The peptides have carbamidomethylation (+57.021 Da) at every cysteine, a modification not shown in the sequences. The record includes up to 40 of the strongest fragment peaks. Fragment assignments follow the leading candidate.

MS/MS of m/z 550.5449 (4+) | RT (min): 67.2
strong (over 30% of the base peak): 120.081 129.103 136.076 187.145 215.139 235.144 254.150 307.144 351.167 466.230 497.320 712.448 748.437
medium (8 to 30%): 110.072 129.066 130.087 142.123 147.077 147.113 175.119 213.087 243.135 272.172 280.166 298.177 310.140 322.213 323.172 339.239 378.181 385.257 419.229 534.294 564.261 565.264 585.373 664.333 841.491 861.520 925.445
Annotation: [(175.12, "y1 +R"), (272.17, "y2 +P"), (497.32, "y4 +PK"), (712.45, "y6 +SK"), (841.49, "y7 +E"), (215.14, "b2 +LT"), (298.18, "b3-H2O"), (187.15, "a2")]
Peptide call: LTTIIEEAEETQESKPKPR (highly likely, 90%)
PTMs: none
Chemical formula: C94H159N25O35
Theoretical neutral mass: 2198.1430 Da
Precursor mass error: +3.4 ppm
Bond coverage: 6 of 18
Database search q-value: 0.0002
From protein: Epiplakin (Eppk1, Q8R0W0)
Taxon: Mus musculus
Measured neutral mass: 2198.150 Da
Likely also present: YVDSEGHLYTVPIR, charge 3, m/z 550.28; its peaks: y3 385.26, y5 585.37, y6 748.44, y7 861.52

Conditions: Organism(s): Mus musculus. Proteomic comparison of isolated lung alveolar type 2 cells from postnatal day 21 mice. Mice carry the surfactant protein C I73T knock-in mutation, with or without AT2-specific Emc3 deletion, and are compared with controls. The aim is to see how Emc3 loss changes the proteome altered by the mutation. Sample details: strain: C57BL/6J; material: isolated lung alveolar type 2 cells; genotype: wild type (WT/CreERT). Digest: trypsin. Fragment spectra were generated by HCD and measured on Q Exactive HF.